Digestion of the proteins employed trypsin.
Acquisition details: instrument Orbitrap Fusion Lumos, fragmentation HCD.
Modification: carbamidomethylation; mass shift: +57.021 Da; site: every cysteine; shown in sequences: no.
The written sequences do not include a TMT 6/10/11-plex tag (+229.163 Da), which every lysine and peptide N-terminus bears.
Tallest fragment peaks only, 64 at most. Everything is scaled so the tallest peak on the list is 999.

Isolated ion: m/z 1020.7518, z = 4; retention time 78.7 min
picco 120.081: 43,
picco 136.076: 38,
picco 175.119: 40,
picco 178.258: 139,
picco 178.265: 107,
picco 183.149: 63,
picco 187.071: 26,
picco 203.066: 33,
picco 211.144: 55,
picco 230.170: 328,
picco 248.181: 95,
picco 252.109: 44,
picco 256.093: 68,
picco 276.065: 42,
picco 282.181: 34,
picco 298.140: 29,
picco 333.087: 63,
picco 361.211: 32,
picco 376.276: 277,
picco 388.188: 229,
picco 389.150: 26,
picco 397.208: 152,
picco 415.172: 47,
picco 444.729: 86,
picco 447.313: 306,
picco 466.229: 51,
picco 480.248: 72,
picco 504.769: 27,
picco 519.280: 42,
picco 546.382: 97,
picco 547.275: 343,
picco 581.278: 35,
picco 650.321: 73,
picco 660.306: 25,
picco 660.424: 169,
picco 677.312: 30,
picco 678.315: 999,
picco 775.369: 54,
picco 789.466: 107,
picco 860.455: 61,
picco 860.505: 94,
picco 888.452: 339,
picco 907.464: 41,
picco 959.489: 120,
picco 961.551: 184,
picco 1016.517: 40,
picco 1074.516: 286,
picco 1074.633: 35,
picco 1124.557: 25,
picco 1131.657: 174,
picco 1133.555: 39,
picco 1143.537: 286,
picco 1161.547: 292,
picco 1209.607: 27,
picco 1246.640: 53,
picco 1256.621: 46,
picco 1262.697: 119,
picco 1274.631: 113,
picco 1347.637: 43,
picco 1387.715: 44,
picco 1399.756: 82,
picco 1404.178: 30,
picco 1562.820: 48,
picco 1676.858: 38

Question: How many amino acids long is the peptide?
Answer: 33 residues.

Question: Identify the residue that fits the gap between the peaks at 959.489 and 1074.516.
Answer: It works out to 115.027, which fits aspartate (D) (residue mass 115.027).

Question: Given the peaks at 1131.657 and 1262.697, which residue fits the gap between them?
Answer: Observed 131.040, residue mass 131.040, matched to methionine (M).

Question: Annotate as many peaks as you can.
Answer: Imm-F = 120.08; Imm-Y = 136.08; int PL-CO = 183.15; int GE = 187.07; int DS = 203.07; int PL = 211.14; tag ion = 230.17; int HN = 252.11; int CD = 276.07; int PLA = 282.18; int CDG = 333.09; b1 = 361.21; y1 = 376.28; int LCD = 389.15; int PLAD = 397.21; int HNY = 415.17; y2 = 447.31; a3 = 519.28; y3 = 546.38; b3 = 547.28; a4 = 650.32; b4-H2O = 660.31; y4 = 660.42; b4 = 678.32; b5 = 775.37; y5 = 789.47; a6 = 860.46; y6 = 860.51; b6 = 888.45; y14++ = 907.46; b7 = 959.49; y7 = 961.55; y16++ = 1016.52; b8 = 1074.52; y8 = 1074.63; y18++ = 1124.56; y9 = 1131.66; a9 = 1133.56; b9-H2O = 1143.54; b9 = 1161.55; y20++ = 1209.61; a10 = 1246.64; b10-H2O = 1256.62; y10 = 1262.70; b10 = 1274.63; b11 = 1387.72; y11 = 1399.76; y12 = 1562.82; y13 = 1676.86

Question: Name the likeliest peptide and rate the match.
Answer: MGEMPLADSILCDGLTDAFHNYHMGITAENVAK (99%)